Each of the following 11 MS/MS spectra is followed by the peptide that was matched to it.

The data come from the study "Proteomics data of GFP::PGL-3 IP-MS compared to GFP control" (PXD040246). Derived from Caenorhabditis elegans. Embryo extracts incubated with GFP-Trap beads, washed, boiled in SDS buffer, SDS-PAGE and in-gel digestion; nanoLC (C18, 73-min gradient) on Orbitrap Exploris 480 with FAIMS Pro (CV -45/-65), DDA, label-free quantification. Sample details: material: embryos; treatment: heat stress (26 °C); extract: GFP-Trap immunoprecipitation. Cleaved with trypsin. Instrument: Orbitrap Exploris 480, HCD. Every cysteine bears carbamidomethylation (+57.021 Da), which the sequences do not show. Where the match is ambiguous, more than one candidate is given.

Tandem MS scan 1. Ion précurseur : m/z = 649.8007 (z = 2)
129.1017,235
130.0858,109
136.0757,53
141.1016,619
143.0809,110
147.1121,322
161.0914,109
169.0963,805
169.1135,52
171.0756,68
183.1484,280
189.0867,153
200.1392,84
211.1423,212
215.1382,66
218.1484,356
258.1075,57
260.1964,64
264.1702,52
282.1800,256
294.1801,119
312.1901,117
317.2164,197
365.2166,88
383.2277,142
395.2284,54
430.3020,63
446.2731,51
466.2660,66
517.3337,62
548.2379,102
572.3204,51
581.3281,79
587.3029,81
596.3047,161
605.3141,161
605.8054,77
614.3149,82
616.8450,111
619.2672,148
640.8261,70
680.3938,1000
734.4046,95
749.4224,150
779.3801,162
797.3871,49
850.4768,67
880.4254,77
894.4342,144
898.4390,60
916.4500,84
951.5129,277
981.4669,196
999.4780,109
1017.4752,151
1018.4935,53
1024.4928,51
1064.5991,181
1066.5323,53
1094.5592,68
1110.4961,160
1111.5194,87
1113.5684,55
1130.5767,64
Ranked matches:
1) STSEDEGFWIK	90%
Theoretical neutral mass: 1297.5826 Da; Cleavages seen: 5 of 10
Annotated peaks: 147.1121 [y1], 260.1964 [y2], 446.2731 [y3], 894.4342 [y7], 1110.4961 [y9], 189.0867 [b2], 129.1017 [y1-H2O], 130.0858 [y1-NH3], 171.0756 [b2-H2O], 258.1075 [b3-H2O], 161.0914 [a2]

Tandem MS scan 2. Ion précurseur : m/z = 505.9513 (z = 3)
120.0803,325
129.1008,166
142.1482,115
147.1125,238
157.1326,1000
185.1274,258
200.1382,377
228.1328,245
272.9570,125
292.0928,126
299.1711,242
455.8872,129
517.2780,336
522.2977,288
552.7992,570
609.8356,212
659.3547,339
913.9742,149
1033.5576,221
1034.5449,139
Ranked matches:
1) ALNLAGGFLHFVTR	90%
Theoretical neutral mass: 1514.8358 Da; Cleavages seen: 6 of 13
Annotated peaks: 522.2977 [y4], 659.3547 [y5], 1033.5576 [y9], 517.2780 [y9^2+], 552.7992 [y10^2+], 185.1274 [b2], 299.1711 [b3], 157.1326 [a2], 200.1382 [int. LN-CO], 228.1328 [int. LN], 120.0803 [Imm-F]

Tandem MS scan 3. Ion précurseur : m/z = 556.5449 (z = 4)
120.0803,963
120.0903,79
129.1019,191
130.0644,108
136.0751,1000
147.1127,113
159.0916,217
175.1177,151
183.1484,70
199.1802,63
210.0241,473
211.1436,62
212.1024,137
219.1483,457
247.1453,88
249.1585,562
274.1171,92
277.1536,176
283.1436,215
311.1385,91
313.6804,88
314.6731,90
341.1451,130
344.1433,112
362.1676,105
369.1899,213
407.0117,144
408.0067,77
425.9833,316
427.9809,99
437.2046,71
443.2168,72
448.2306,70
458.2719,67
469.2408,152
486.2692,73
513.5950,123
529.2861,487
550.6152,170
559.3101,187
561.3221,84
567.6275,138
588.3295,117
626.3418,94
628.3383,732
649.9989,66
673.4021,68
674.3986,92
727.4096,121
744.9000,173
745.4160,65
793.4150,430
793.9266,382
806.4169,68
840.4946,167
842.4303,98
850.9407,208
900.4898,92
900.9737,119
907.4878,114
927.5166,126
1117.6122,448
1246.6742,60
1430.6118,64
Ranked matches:
1) IYFVDPNEKPITAFHYLR	99%
Theoretical neutral mass: 2222.1524 Da; Cleavages seen: 10 of 17
Annotated peaks: 175.1177 [y1], 588.3295 [y4], 806.4169 [y6], 907.4878 [y7], 1117.6122 [y9], 559.3101 [y9^2+], 793.4150 [y13^2+], 529.2861 [y13^3+], 850.9407 [y14^2+], 567.6275 [y14^3+], 900.4898 [y15^2+], 277.1536 [b2], 744.9000 [b13^2+], 842.4303 [y14-NH3^2+], 249.1585 [a2], 183.1484 [int. PI-CO], 211.1436 [int. PI], 212.1024 [int. PN], 219.1483 [int. FV-CO], 247.1453 [int. FV], 283.1436 [int. YF-CO], 311.1385 [int. YF], 341.1451 [int. PNE], 362.1676 [int. FVD], 469.2408 [int. PNEK], 120.0803 [Imm-F], 136.0751 [Imm-Y]

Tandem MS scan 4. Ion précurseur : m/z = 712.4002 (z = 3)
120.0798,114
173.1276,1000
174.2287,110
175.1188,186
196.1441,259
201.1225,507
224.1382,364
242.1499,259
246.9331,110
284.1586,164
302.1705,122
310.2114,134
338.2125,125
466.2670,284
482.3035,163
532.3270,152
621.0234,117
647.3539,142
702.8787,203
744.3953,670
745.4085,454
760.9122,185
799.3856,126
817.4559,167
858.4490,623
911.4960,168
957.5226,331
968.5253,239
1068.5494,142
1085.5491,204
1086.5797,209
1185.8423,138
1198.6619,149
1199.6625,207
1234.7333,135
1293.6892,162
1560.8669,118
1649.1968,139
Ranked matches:
1) SILSTLVQAQNQHNIILDK	90%
Theoretical neutral mass: 2134.1746 Da; Cleavages seen: 5 of 18
Annotated peaks: 1293.6892 [y11], 647.3539 [y11^2+], 760.9122 [y13^2+], 817.4559 [y14^2+], 911.4960 [y16^2+], 201.1225 [b2], 173.1276 [a2], 284.1586 [int. LST-H2O], 302.1705 [int. LST]

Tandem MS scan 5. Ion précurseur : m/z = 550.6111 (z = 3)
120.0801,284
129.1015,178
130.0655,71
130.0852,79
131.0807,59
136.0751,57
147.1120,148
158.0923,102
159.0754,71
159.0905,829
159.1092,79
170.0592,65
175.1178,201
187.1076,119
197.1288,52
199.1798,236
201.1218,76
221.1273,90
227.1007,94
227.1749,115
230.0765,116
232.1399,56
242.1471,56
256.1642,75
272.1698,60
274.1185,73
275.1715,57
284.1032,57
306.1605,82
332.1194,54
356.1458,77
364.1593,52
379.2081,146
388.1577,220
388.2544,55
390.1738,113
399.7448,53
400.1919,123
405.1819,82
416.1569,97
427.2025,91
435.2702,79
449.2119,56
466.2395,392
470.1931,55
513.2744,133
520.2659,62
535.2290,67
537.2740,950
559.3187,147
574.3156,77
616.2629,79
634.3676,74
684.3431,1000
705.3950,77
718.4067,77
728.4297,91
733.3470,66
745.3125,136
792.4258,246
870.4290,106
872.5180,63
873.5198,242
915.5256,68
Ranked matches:
1) QFNPEEISAM[Oxidation]VLQK	90%
Theoretical neutral mass: 1648.8131 Da; Cleavages seen: 8 of 13
Annotated peaks: 147.1120 [y1], 275.1715 [y2], 388.2544 [y3], 705.3950 [y6], 792.4258 [y7], 390.1738 [b3], 616.2629 [b5], 745.3125 [b6], 129.1015 [y1-H2O], 130.0852 [y1-NH3], 728.4297 [y7-CH4SO], 120.0801 [Imm-F]

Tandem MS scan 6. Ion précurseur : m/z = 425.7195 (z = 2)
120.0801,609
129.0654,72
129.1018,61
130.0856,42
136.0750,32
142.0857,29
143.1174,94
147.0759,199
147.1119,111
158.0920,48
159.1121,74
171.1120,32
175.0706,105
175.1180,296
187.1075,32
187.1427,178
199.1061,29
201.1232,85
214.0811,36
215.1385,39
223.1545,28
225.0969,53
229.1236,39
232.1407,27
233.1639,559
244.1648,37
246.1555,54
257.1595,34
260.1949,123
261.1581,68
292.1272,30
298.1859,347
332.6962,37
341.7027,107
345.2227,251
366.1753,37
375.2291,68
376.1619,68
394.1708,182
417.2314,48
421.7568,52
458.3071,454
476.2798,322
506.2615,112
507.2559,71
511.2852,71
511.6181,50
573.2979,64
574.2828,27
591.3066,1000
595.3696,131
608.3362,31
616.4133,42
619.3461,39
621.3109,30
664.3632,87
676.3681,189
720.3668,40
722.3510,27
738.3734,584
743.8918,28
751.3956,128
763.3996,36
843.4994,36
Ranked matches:
1) SSGIMDIK	90%
Theoretical neutral mass: 849.4266 Da; Cleavages seen: 6 of 7
Annotated peaks: 147.1119 [y1], 260.1949 [y2], 506.2615 [y4], 619.3461 [y5], 676.3681 [y6], 763.3996 [y7], 175.0706 [b2], 129.1018 [y1-H2O], 130.0856 [y1-NH3], 214.0811 [b3-H2O], 147.0759 [a2]

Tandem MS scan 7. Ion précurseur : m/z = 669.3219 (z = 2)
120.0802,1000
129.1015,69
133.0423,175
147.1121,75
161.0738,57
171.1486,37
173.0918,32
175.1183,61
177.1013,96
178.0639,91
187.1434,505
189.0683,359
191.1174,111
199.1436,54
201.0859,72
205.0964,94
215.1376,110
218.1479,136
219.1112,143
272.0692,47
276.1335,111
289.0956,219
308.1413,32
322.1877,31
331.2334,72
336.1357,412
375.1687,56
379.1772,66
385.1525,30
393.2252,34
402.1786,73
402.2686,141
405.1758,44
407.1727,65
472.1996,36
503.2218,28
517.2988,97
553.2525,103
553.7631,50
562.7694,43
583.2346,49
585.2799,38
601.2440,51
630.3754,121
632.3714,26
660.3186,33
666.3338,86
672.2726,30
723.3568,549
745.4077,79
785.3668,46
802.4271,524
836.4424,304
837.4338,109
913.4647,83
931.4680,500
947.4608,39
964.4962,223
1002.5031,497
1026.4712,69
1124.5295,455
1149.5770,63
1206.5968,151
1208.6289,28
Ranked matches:
1) MGFAEGDLDALAK	99%
Theoretical neutral mass: 1336.6333 Da; Cleavages seen: 12 of 12
Annotated peaks: 147.1121 [y1], 218.1479 [y2], 331.2334 [y3], 402.2686 [y4], 517.2988 [y5], 630.3754 [y6], 745.4077 [y7], 802.4271 [y8], 931.4680 [y9], 1002.5031 [y10], 1149.5770 [y11], 1206.5968 [y12], 189.0683 [b2], 336.1357 [b3], 407.1727 [b4], 129.1015 [y1-H2O], 913.4647 [y9-H2O], 161.0738 [a2], 308.1413 [a3], 379.1772 [a4], 660.3186 [prec-H2O^2+], 173.0918 [int. AE-CO], 177.1013 [int. GF-CO], 191.1174 [int. FA-CO], 201.0859 [int. AE], 205.0964 [int. GF], 219.1112 [int. FA], 276.1335 [int. GFA], 405.1758 [int. GFAE], 120.0802 [Imm-F]

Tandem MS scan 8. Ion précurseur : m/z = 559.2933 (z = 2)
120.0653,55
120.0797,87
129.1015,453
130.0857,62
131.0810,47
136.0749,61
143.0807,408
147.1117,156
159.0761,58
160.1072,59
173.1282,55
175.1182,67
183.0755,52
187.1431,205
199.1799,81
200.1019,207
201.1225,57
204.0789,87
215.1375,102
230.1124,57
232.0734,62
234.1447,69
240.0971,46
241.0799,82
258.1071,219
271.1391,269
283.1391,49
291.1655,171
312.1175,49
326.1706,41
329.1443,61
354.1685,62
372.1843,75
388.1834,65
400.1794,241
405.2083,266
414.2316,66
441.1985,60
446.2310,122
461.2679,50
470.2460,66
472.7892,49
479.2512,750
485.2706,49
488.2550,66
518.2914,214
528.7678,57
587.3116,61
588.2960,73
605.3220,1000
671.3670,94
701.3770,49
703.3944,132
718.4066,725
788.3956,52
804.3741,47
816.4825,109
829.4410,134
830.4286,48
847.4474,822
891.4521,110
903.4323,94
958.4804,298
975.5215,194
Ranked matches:
1) AAQEISLNGSK	99%
Theoretical neutral mass: 1116.5775 Da; Cleavages seen: 9 of 10
Annotated peaks: 147.1117 [y1], 234.1447 [y2], 291.1655 [y3], 405.2083 [y4], 518.2914 [y5], 605.3220 [y6], 718.4066 [y7], 847.4474 [y8], 488.2550 [y9^2+], 143.0807 [b2], 271.1391 [b3], 400.1794 [b4], 129.1015 [y1-H2O], 130.0857 [y1-NH3], 388.1834 [y4-NH3], 587.3116 [y6-H2O], 588.2960 [y6-NH3], 701.3770 [y7-NH3], 829.4410 [y8-H2O], 830.4286 [y8-NH3], 958.4804 [y9-NH3], 479.2512 [y9-H2O^2+], 372.1843 [a4], 173.1282 [int. IS-CO], 200.1019 [int. AQ], 201.1225 [int. IS], 230.1124 [int. QE-CO], 240.0971 [int. QE-H2O], 258.1071 [int. QE], 329.1443 [int. AQE]

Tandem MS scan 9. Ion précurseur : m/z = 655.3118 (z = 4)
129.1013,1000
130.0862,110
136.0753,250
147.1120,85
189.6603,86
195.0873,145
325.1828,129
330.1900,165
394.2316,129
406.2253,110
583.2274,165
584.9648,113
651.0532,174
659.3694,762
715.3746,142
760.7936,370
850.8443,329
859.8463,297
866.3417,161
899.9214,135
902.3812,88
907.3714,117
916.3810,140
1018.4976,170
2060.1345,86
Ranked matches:
1) HGEVCPADWHEDSPTIKPGVATSK	90%
Theoretical neutral mass: 2617.2231 Da; Cleavages seen: 10 of 23
Annotated peaks: 147.1120 [y1], 406.2253 [y4], 659.3694 [y7], 330.1900 [y7^2+], 394.2316 [y8^2+], 715.3746 [y14^2+], 584.9648 [y16^3+], 1018.4976 [y19^2+], 195.0873 [b2], 583.2274 [b5], 866.3417 [b8], 760.7936 [b13^2+], 859.8463 [b15^2+], 916.3810 [b16^2+], 129.1013 [y1-H2O], 130.0862 [y1-NH3], 850.8443 [b15-H2O^2+], 907.3714 [b16-H2O^2+], 651.0532 [prec-NH3^4+], 325.1828 [int. PGVA]

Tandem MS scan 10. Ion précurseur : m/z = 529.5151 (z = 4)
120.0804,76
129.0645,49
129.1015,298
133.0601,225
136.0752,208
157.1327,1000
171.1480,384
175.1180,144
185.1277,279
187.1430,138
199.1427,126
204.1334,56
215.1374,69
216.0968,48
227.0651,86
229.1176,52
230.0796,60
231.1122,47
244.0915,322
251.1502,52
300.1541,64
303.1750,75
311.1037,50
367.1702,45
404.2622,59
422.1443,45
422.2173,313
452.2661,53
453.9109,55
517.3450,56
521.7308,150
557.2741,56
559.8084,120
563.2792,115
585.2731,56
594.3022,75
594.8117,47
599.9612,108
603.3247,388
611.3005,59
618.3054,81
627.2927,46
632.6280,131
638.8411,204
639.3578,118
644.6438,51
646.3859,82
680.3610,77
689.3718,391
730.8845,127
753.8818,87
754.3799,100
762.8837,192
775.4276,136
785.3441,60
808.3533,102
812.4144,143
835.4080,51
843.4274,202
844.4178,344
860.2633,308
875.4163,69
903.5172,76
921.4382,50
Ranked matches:
1) ALDQYM[Oxidation]TASSQKEELTKR	99%
Theoretical neutral mass: 2114.0314 Da; Cleavages seen: 14 of 17
Annotated peaks: 175.1180 [y1], 404.2622 [y3], 517.3450 [y4], 646.3859 [y5], 775.4276 [y6], 903.5172 [y7], 452.2661 [y7^2+], 559.8084 [y9^2+], 603.3247 [y10^2+], 638.8411 [y11^2+], 689.3718 [y12^2+], 762.8837 [y13^2+], 844.4178 [y14^2+], 563.2792 [y14^3+], 185.1277 [b2], 300.1541 [b3], 594.8117 [y10-NH3^2+], 680.3610 [y12-H2O^2+], 730.8845 [y13-CH4SO^2+], 753.8818 [y13-H2O^2+], 812.4144 [y14-CH4SO^2+], 835.4080 [y14-H2O^2+], 157.1327 [a2], 187.1430 [int. LT-CO], 215.1374 [int. LT], 216.0968 [int. SQ], 229.1176 [int. LD], 244.0915 [int. DQ], 311.1037 [int. YM[Oxidation]], 136.0752 [Imm-Y], 754.3799 [y13-H2O^2+ isotope]

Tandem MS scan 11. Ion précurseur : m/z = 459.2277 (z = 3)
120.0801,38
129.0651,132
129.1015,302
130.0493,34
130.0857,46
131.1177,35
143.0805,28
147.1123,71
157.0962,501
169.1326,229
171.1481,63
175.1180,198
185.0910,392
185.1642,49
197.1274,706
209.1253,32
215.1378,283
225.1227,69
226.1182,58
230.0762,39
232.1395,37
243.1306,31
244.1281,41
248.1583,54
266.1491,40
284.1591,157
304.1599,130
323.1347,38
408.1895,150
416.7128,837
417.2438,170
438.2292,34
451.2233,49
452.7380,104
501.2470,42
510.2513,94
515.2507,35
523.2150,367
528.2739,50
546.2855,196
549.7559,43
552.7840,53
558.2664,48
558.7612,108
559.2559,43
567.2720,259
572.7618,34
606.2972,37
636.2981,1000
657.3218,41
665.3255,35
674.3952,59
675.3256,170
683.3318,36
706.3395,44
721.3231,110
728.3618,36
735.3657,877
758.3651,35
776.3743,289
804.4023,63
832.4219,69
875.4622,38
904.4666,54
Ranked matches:
1) EINDKTEEIER	99%
Theoretical neutral mass: 1374.6627 Da; Cleavages seen: 9 of 10
Annotated peaks: 175.1180 [y1], 304.1599 [y2], 417.2438 [y3], 209.1253 [y3^2+], 546.2855 [y4], 675.3256 [y5], 776.3743 [y6], 904.4666 [y7], 452.7380 [y7^2+], 510.2513 [y8^2+], 567.2720 [y9^2+], 243.1306 [b2], 528.2739 [y4-H2O], 657.3218 [y5-H2O], 758.3651 [y6-H2O], 501.2470 [y8-H2O^2+], 558.2664 [y9-H2O^2+], 558.7612 [y9-NH3^2+], 225.1227 [b2-H2O], 683.3318 [b6-H2O], 215.1378 [a2]